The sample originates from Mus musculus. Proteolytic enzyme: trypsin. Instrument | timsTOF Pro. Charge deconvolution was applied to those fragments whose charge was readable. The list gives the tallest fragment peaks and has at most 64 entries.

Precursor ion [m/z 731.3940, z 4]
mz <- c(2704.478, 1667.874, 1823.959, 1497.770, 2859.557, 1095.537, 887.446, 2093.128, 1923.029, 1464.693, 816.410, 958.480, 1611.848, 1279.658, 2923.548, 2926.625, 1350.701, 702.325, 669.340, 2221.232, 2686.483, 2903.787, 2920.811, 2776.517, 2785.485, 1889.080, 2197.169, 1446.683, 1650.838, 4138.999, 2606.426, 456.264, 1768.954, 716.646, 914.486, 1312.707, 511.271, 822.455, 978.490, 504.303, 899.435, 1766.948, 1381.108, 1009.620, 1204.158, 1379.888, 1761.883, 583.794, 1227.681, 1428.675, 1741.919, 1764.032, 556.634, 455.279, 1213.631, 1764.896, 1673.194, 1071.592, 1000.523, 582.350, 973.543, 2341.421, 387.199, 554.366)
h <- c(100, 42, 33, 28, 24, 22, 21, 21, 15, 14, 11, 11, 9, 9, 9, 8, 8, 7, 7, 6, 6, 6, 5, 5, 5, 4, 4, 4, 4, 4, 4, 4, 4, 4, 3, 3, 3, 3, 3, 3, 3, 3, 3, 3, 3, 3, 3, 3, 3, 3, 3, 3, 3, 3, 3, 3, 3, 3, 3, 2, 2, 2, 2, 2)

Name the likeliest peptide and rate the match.
M[Oxidation]APSLWKGLVGVGLFALAHAAFSAAQHR
ID confidence: 0.99

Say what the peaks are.
SLW internal (387.199), y4 (511.271), y16^3 (556.634), y11^2 (583.794), y6 (669.340), b6 (702.325), y7 (816.410), b16^2 (822.455), b8 (887.446), y9 (958.480), b9 (1000.523), y10 (1095.537), y23^2 (1204.158), y12 (1279.658), b13 (1312.707), y13 (1350.701), y14 (1497.770), y16-17 (1650.838), y16 (1667.874), y17 (1766.948), y18 (1823.959), y19 (1923.029), y21 (2093.128), y22 (2221.232), y26-18 (2686.483), y26 (2704.478)

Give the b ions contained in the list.
b6, b8, b9, b13 and b16.

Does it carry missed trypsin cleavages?
Uncut after K7; total 1.

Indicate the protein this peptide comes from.
ER membrane protein complex subunit 5 (Mmgt1, Q8K273), residues 1 to 28.